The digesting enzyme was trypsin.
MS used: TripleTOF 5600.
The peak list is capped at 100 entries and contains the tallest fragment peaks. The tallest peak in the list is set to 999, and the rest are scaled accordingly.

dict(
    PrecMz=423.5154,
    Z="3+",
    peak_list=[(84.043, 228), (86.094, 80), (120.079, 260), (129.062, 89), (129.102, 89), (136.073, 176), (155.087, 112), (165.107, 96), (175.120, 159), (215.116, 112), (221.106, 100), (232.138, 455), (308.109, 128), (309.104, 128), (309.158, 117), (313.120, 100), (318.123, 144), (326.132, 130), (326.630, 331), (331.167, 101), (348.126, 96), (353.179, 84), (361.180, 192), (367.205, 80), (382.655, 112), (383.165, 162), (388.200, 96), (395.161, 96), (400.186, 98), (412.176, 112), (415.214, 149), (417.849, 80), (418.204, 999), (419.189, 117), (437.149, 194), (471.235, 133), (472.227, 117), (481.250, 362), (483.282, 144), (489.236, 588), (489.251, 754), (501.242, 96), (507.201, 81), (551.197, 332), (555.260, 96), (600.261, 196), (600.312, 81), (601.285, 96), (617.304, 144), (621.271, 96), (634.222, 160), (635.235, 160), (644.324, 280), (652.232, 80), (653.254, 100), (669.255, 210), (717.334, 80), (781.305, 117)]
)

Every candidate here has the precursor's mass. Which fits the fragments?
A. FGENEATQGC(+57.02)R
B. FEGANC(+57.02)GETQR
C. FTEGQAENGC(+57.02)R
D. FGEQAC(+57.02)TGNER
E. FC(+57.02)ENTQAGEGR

Select E (FC(+57.02)ENTQAGEGR). Matching the b and y ions to the spectrum gives 2 for A, 1 for B, 1 for C, 2 for D and 11 for E.

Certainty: confident, 99%
Peak assignments:
  120.079 imm. F
  175.120 y1
  215.116 y2-NH3
  232.138 y2
  308.109 b2
  309.158 y6++
  361.180 y3
  400.186 y4-H2O
  418.204 y4
  437.149 b3
  471.235 y5-H2O
  489.236 y5
  551.197 b4
  617.304 y6
  634.222 b5-H2O
  652.232 b5